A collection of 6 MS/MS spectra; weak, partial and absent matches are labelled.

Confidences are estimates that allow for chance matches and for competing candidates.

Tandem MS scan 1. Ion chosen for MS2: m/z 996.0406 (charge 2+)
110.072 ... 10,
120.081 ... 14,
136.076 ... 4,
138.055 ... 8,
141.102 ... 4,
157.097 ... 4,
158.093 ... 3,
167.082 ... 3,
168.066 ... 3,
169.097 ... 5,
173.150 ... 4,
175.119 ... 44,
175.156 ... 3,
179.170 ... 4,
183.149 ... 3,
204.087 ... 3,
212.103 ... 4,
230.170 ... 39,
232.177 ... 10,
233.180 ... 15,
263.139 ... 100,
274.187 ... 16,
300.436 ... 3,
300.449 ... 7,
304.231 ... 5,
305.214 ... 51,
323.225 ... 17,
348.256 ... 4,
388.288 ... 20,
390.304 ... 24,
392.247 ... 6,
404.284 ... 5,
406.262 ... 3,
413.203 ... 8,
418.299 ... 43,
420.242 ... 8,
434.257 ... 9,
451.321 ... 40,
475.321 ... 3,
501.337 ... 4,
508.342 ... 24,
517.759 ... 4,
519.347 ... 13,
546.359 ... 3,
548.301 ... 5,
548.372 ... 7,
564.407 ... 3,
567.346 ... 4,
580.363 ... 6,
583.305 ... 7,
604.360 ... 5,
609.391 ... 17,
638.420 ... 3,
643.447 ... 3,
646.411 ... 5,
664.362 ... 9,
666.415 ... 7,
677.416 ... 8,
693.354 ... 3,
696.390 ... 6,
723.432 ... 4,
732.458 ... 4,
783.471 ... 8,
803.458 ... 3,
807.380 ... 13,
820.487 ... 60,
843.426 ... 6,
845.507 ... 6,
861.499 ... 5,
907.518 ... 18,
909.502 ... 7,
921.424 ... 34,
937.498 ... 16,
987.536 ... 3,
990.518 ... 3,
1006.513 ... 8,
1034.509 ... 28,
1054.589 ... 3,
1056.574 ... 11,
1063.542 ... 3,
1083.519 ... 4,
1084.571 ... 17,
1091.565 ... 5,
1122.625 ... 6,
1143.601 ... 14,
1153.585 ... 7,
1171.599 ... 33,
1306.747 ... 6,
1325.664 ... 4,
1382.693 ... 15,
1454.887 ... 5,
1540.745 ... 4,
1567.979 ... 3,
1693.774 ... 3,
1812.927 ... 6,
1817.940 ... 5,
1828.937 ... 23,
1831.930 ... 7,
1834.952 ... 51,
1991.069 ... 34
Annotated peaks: [(120.081, "Imm-F"), (305.214, "whole tag"), (390.304, "a1"), (418.299, "b1"), (451.321, "y1"), (501.337, "b2-H2O"), (508.342, "y2"), (519.347, "b2"), (609.391, "y3"), (638.420, "a3"), (666.415, "b3"), (723.432, "y4"), (803.458, "y5-NH3"), (820.487, "y5"), (907.518, "y6"), (909.502, "a6"), (937.498, "b6"), (987.536, "parent-NH3++"), (1054.589, "y7"), (1056.574, "a7"), (1084.571, "b7"), (1143.601, "a8"), (1153.585, "b8-H2O"), (1171.599, "b8"), (1325.664, "y10"), (1382.693, "b10"), (1991.069, "parent")]
Best candidate: (tmtpro)-LTFD(-h2o)SSFSPNTGK(tmtpro), likely, 75%; else (tmtpro)-LTFDS(-h2o)SFSPNTGK(tmtpro), unlikely, 10%; else (tmtpro)-LTFDSS(-h2o)FSPNTGK(tmtpro), unlikely, 10%
These differ only in where the modification sits.

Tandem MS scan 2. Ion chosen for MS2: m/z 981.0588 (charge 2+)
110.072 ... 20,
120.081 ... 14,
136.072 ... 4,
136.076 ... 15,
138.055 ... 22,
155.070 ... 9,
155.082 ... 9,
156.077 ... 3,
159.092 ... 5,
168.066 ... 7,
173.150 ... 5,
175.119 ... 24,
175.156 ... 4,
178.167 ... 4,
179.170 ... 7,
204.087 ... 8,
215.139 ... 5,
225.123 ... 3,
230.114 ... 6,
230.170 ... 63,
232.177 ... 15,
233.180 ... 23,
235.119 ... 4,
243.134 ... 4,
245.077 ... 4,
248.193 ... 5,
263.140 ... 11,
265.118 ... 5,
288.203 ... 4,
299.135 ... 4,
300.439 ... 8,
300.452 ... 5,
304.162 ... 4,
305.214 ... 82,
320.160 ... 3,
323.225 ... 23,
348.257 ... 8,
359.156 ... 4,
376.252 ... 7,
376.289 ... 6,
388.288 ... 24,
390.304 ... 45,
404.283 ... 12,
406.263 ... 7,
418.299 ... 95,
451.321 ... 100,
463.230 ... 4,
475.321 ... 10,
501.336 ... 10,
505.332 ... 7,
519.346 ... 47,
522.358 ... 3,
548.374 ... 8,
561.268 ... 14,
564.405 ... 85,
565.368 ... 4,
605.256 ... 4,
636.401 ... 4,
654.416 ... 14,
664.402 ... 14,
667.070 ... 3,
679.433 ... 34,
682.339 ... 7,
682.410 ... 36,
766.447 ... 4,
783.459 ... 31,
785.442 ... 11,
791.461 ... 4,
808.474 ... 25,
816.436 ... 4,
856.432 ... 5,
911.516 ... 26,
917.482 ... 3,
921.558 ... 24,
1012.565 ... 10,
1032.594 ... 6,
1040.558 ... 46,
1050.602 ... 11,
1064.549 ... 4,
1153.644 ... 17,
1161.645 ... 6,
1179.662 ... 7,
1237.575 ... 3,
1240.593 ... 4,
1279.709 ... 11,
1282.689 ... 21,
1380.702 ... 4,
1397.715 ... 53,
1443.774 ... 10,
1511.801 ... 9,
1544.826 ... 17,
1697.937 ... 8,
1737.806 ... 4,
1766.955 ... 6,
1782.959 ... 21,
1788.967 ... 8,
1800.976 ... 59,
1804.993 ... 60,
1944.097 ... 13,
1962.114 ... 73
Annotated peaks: [(136.076, "Imm-Y"), (215.139, "internal Q(deam)L-CO"), (230.114, "internal TQ"), (243.134, "internal Q(deam)L"), (245.077, "internal ED"), (265.118, "internal TY"), (305.214, "whole tag"), (359.156, "internal TQQ(deam)"), (390.304, "a1"), (418.299, "b1"), (451.321, "y1"), (501.336, "b2-H2O"), (519.346, "b2"), (564.405, "y2"), (654.416, "a3"), (664.402, "b3-H2O"), (679.433, "y3"), (682.410, "b3"), (783.459, "b4"), (808.474, "y4"), (911.516, "b5"), (921.558, "y5"), (1012.565, "a6"), (1032.594, "y6-H2O"), (1040.558, "b6"), (1050.602, "y6"), (1153.644, "b7"), (1161.645, "y7-NH3"), (1279.709, "y8"), (1282.689, "b8"), (1397.715, "b9")]
Best candidate: (tmtpro)-LTYTQQ(deam)LEDLK(tmtpro), confident, 99%

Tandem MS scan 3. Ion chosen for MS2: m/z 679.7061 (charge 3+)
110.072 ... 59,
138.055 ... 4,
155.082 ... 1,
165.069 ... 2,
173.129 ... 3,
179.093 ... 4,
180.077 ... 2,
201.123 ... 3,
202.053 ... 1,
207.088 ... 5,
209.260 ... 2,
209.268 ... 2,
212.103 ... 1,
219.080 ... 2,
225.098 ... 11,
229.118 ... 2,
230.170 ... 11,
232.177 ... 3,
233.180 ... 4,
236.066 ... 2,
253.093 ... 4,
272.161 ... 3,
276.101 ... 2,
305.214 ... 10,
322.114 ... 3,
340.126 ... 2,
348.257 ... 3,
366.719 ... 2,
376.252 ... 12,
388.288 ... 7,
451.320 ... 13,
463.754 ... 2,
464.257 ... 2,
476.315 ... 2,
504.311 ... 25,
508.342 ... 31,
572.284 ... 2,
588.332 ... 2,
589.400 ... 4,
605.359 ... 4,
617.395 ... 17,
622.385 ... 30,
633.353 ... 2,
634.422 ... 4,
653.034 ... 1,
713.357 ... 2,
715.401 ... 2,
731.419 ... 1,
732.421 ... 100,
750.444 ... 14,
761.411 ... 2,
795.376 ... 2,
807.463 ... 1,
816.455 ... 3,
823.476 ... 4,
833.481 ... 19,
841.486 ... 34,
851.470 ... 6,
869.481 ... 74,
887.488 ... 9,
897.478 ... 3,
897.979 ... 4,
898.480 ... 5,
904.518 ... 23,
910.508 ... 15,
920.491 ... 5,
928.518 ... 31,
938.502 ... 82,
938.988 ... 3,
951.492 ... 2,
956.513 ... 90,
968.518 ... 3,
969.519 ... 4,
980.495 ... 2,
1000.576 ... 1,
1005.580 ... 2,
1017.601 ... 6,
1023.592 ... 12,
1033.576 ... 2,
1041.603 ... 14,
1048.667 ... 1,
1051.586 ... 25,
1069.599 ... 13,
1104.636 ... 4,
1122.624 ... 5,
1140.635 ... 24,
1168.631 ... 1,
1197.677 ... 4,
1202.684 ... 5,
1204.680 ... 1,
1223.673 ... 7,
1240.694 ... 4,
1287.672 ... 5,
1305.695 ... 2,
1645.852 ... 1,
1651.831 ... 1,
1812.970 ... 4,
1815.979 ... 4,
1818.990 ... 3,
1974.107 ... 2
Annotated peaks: [(110.072, "Imm-H"), (173.129, "internal SI-CO"), (201.123, "internal SI"), (207.088, "internal HS-H2O"), (219.080, "internal AM(ox)"), (225.098, "internal HS"), (229.118, "internal IN(deam)"), (253.093, "internal N(deam)H"), (272.161, "internal SIA"), (276.101, "internal M(ox)Q"), (305.214, "whole tag"), (322.114, "internal N(deam)HS-H2O"), (340.126, "internal N(deam)HS"), (348.257, "a1"), (376.252, "b1"), (451.320, "y1"), (476.315, "a2"), (504.311, "b2"), (508.342, "y2"), (589.400, "a3"), (605.359, "y3-NH3"), (617.395, "b3"), (622.385, "y3"), (715.401, "b4-NH3"), (732.421, "b4"), (750.444, "y4"), (833.481, "y5-CH4SO"), (841.486, "a5"), (851.470, "b5-H2O"), (869.481, "b5"), (897.478, "y5"), (904.518, "y6-CH4SO"), (928.518, "a6"), (938.502, "b6-H2O"), (951.492, "y6-NH3"), (956.513, "b6"), (968.518, "y6"), (1017.601, "y7-CH4SO"), (1041.603, "a7"), (1051.586, "b7-H2O"), (1069.599, "b7"), (1104.636, "y8-CH4SO"), (1122.624, "b8-H2O"), (1140.635, "b8"), (1168.631, "y8"), (1223.673, "b9-CH4SO"), (1287.672, "b9"), (1305.695, "y9")]
Best candidate: (tmtpro)-AQIN(deam)HSIAM(ox)QNGK(tmtpro), confident, 99%

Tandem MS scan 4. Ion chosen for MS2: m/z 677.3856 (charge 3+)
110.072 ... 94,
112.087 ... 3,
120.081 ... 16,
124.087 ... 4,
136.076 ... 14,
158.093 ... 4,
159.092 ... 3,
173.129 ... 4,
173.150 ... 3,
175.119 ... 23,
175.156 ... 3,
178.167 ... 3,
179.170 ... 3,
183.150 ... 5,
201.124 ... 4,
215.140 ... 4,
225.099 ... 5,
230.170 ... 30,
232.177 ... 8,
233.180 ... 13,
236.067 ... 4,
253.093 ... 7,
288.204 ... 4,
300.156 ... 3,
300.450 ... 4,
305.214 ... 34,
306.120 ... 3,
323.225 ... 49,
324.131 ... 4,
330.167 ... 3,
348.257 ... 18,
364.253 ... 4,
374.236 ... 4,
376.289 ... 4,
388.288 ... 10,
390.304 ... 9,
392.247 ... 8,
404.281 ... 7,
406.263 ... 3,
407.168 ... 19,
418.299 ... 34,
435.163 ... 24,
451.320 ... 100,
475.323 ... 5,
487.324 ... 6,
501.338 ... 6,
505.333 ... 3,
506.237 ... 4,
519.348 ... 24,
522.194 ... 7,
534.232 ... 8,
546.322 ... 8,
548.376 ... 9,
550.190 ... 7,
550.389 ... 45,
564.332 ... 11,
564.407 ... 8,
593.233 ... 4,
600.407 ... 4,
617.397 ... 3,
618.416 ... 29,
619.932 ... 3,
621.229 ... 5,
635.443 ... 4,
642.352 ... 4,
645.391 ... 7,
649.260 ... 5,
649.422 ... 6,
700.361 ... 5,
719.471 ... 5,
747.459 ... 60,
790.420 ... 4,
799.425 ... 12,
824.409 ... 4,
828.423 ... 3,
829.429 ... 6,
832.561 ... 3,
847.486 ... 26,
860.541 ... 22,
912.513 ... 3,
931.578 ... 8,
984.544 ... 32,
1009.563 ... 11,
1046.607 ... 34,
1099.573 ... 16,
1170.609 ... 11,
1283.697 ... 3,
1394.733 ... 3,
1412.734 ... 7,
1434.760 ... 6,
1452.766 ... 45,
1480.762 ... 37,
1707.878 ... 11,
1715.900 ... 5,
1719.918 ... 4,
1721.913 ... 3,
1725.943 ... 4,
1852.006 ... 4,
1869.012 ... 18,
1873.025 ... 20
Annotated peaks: [(110.072, "Imm-H"), (173.129, "internal TV-CO"), (201.124, "internal TV"), (225.099, "internal DH-CO"), (253.093, "internal DH"), (300.156, "internal LAD"), (305.214, "whole tag"), (306.120, "internal HD(-h2o)A"), (324.131, "internal ADH"), (330.167, "internal TVE"), (390.304, "a1"), (418.299, "b1"), (435.163, "internal HD(-h2o)AE"), (451.320, "y1"), (501.338, "b2-H2O"), (519.348, "b2"), (550.389, "y2"), (600.407, "b3-H2O"), (618.416, "b3"), (642.352, "y9++"), (747.459, "b4"), (790.420, "b12++"), (847.486, "y5"), (860.541, "b5"), (931.578, "b6"), (984.544, "y6"), (1046.607, "b7"), (1099.573, "y7"), (1170.609, "y8"), (1283.697, "y9"), (1394.733, "y10-H2O"), (1412.734, "y10"), (1452.766, "a11"), (1480.762, "b11")]
Best candidate: (tmtpro)-LTVELADHD(-h2o)AEVK(tmtpro), possible, 55%; else (tmtpro)-LTVELADHDAE(-h2o)VK(tmtpro), unlikely, 35%
These differ only in where the modification sits.

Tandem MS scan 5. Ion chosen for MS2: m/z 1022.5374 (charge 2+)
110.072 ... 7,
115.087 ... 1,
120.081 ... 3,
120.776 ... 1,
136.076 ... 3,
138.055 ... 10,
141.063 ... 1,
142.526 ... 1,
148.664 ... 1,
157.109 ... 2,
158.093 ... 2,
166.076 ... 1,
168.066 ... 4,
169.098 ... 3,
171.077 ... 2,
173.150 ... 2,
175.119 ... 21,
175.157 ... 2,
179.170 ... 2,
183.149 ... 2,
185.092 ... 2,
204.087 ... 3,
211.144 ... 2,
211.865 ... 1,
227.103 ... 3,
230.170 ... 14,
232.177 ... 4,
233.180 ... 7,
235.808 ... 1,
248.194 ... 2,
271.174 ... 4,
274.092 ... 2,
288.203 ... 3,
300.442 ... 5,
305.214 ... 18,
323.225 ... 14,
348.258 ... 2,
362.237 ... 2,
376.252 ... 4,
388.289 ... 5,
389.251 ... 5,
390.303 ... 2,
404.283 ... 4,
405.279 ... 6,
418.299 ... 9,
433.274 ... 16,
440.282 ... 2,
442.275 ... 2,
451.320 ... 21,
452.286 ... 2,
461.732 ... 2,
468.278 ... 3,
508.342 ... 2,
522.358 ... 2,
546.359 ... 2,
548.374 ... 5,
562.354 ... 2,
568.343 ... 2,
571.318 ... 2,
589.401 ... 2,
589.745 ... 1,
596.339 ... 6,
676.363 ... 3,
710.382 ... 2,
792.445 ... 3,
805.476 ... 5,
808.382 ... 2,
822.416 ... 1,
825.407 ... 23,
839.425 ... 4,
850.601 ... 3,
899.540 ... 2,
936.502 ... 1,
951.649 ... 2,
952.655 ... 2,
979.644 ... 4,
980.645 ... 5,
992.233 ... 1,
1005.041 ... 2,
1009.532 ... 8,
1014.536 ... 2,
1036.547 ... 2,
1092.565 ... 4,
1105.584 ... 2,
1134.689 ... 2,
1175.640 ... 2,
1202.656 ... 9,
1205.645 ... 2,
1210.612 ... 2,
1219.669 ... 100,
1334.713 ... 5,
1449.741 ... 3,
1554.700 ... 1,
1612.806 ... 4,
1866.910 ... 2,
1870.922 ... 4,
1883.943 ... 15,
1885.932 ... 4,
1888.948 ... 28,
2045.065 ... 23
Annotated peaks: [(136.076, "Imm-Y"), (157.109, "y1-H2O"), (158.093, "y1-NH3"), (175.119, "y1"), (183.149, "internal PI-CO"), (211.144, "internal PI"), (271.174, "y2-NH3"), (288.203, "y2"), (305.214, "whole tag"), (389.251, "y3"), (405.279, "a1"), (433.274, "b1"), (568.343, "a2"), (571.318, "y5-H2O"), (596.339, "b2"), (676.363, "y6"), (710.382, "b3"), (808.382, "b4-NH3"), (825.407, "b4"), (839.425, "y7"), (1009.532, "y9"), (1092.565, "b7"), (1105.584, "y10-NH3"), (1205.645, "b8"), (1219.669, "y11")]
Best candidate: (tmtpro)-QYNN(deam)PIGLYSAETLR, confident, 99%

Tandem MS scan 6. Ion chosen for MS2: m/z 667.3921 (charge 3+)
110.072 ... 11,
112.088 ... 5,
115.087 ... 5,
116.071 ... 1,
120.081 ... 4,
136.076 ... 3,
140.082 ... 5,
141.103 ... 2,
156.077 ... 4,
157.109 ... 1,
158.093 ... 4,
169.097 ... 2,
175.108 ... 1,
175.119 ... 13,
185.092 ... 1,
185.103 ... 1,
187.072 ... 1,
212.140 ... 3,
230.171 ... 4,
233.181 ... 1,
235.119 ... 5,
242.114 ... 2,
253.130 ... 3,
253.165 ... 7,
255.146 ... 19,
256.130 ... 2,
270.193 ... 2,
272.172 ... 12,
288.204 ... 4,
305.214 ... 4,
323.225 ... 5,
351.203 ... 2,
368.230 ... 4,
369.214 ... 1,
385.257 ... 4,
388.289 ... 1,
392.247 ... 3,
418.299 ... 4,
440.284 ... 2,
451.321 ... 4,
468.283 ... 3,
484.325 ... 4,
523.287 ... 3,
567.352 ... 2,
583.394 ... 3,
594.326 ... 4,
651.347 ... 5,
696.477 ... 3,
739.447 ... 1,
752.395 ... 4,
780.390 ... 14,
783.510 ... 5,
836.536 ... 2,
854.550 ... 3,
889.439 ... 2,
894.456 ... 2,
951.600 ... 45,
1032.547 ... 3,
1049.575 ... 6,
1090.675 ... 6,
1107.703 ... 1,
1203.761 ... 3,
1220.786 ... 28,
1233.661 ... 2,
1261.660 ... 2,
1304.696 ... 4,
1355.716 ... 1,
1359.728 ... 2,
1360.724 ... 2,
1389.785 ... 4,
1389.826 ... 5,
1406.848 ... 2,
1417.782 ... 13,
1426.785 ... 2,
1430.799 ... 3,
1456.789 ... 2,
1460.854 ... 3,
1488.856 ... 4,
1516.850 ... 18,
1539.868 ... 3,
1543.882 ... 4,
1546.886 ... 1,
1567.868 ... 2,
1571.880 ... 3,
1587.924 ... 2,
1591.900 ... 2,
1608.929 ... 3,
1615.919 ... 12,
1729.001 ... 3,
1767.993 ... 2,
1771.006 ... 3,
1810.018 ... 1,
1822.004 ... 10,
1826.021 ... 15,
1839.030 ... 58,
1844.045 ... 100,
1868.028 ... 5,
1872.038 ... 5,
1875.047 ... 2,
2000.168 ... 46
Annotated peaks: [(112.088, "Imm-R-NH3"), (141.103, "internal PA-CO"), (157.109, "y1-H2O"), (158.093, "y1-NH3"), (169.097, "internal PA"), (175.119, "y1"), (187.072, "internal GE"), (255.146, "y2-NH3"), (256.130, "internal PAS"), (270.193, "internal LR"), (272.172, "y2"), (305.214, "whole tag"), (368.230, "y3-NH3"), (369.214, "internal PASL"), (385.257, "y3"), (392.247, "b1"), (468.283, "internal PASLV"), (484.325, "y4"), (523.287, "b2"), (567.352, "internal PASLVV"), (583.394, "y5"), (594.326, "b3"), (651.347, "b4"), (696.477, "y6"), (739.447, "y14++"), (752.395, "a5"), (780.390, "b5"), (783.510, "y7"), (836.536, "y8-H2O"), (854.550, "y8"), (951.600, "y9"), (1032.547, "b7-NH3"), (1049.575, "b7"), (1090.675, "y10-NH3"), (1107.703, "y10"), (1203.761, "y11-NH3"), (1220.786, "y11"), (1304.696, "b10"), (1389.785, "a11"), (1389.826, "y13-NH3"), (1406.848, "y13"), (1417.782, "b11"), (1460.854, "y14-NH3"), (1488.856, "a12"), (1516.850, "b12"), (1587.924, "a13"), (1591.900, "y15-NH3"), (1608.929, "y15"), (1615.919, "b13"), (1729.001, "b14"), (2000.168, "parent")]
Best candidate: (tmtpro)-SMAGELRPASLVVLPR, confident, 99%

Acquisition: Origin (species): Homo sapiens. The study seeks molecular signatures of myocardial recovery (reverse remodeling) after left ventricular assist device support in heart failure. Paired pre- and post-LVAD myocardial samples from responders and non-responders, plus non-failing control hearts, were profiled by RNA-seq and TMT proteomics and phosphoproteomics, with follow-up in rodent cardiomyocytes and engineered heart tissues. Digestion of the proteins employed trypsin. What were the spectra measured on? Q Exactive HF-X. Processing: isotope clusters collapsed and converted to charge 1; other peaks left as measured.